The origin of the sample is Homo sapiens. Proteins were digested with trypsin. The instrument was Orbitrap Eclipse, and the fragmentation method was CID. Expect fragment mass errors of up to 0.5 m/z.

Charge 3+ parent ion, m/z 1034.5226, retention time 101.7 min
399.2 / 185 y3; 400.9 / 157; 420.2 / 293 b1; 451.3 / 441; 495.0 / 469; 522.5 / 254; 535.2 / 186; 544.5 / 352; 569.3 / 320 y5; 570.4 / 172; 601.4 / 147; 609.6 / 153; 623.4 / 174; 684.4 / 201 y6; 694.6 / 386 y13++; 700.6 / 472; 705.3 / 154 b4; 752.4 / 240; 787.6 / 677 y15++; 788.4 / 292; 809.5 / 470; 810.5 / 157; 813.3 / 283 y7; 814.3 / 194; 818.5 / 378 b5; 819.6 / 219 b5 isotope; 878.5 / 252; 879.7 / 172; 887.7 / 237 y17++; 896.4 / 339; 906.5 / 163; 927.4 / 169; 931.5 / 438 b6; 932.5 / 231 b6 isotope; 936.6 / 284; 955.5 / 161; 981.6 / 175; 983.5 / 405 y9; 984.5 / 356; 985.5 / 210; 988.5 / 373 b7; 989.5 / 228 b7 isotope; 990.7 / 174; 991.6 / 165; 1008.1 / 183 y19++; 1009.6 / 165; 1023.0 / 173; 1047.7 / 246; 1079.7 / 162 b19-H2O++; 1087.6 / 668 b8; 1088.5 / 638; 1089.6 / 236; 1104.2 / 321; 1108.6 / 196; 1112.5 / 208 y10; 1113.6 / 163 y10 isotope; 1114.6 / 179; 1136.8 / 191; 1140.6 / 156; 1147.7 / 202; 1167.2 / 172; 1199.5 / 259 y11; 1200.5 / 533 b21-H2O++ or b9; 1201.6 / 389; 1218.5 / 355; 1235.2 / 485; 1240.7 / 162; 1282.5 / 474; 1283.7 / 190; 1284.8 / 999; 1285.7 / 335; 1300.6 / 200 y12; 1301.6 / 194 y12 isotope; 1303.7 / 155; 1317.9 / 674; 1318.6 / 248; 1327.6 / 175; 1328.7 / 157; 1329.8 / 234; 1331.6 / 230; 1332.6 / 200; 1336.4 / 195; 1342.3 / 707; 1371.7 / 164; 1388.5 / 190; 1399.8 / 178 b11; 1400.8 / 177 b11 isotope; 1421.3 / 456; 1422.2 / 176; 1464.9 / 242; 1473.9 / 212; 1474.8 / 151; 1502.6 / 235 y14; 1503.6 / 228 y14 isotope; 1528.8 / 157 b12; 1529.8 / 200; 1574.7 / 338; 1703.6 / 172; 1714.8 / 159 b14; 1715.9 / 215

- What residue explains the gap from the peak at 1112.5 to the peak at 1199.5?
  gap=87.0; residue=serine (S); residue mass=87.0

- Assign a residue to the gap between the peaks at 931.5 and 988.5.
  Observed difference: 57.0. Matching residue: glycine (G). Residue mass: 57.0.

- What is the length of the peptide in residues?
  Peptide length = 27 residues.

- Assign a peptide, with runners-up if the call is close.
  (tmtpro)-DPTSLLGVLQAEADSTSEGLEDAVHSR, probability 0.99